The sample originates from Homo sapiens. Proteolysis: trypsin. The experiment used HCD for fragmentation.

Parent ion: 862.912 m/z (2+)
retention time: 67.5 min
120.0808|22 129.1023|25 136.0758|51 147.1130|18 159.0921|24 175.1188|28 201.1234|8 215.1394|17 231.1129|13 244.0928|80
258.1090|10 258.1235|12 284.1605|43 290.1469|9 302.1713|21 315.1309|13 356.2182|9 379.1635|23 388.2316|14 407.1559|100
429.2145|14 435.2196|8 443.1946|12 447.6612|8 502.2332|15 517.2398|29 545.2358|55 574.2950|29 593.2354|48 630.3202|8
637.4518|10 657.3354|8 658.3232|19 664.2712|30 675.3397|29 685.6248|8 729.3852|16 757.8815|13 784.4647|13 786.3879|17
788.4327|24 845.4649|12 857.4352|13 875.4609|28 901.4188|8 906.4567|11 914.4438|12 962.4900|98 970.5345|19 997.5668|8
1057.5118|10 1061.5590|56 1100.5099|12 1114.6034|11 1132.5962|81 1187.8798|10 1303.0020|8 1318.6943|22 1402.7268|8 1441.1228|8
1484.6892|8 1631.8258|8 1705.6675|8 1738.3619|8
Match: [Carbamyl]-AEYWAVSSLTGENVR
Estimated probability: 0.99
Modified residues: carbamylation on the N-terminus | Formula: C75H113N21O26 | Monoisotopic mass: 1723.8166 Da | Matched intensity: 60% | Source protein: Ras-related protein Rab-34 (RAB34, Q9BZG1) | Location: 192-206 | Organism: Homo sapiens
Matched peaks:
136.0758 immonium Y
159.0921 immonium W
175.1188 y_1
201.1234 internal SL
215.1394 internal LT
244.0928 b_2
258.1235 internal WA
284.1605 internal SLT-H2O
302.1713 internal SLT
379.1635 a_3
388.2316 y_3
407.1559 b_3
574.2950 y_5
593.2354 b_4
657.3354 y_6-H2O
664.2712 b_5
675.3397 y_6
788.4327 y_7
875.4609 y_8
962.4900 y_9
1061.5590 y_10
1132.5962 y_11